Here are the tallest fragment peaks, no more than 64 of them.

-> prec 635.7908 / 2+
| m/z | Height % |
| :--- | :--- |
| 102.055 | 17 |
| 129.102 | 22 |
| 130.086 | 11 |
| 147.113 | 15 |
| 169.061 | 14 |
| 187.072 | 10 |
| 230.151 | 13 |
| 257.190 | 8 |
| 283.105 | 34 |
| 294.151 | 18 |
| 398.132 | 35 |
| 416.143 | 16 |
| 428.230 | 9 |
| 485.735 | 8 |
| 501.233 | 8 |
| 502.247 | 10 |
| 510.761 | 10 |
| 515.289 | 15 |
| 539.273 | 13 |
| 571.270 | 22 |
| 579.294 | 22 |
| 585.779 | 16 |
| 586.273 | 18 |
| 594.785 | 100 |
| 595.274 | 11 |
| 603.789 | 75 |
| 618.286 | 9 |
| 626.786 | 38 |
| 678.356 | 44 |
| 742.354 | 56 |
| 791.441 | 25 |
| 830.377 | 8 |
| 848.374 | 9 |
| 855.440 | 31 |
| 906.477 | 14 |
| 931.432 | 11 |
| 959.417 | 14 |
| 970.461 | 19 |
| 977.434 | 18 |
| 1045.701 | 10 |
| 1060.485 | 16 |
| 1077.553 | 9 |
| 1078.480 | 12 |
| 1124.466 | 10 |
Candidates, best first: {"EGNDLYREM[Oxidation]K": "99%"}
PTMs: oxidation on M9
Monoisotopic mass: 1269.5660 Da
Error: +0.9 ppm
Matched intensity: 69%
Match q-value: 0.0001
Neutral mass: 1269.567 Da
Residues whose order the peaks leave open: none
Annotated peaks: 147.113: y(1)+, 294.151: y(2)+, 579.294: y(4)+, 742.354: y(5)+, 855.440: y(6)+, 428.230: y(6)++, 970.461: y(7)+, 485.735: y(7)++, 571.270: y(9)++, 187.072: b(2)+, 416.143: b(4)+, 848.374: b(7)+, 977.434: b(8)+, 1124.466: b(9)+, 129.102: y(1)-H2O+, 130.086: y(1)-NH3+, 230.151: y(2)-CH4SO+, 678.356: y(5)-CH4SO+, 791.441: y(6)-CH4SO+, 539.273: y(9)-CH4SO++, 169.061: b(2)-H2O+, 283.105: b(3)-H2O+, 398.132: b(4)-H2O+, 830.377: b(7)-H2O+, 959.417: b(8)-H2O+, 102.055: a(1)+, 603.789: p-CH4SO++, 626.786: p-H2O++

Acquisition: Material from Saccharomyces cerevisiae was analysed. The sample: material: mitochondria. Protease for the digest: trypsin. The spectra were recorded on Orbitrap Exploris 480.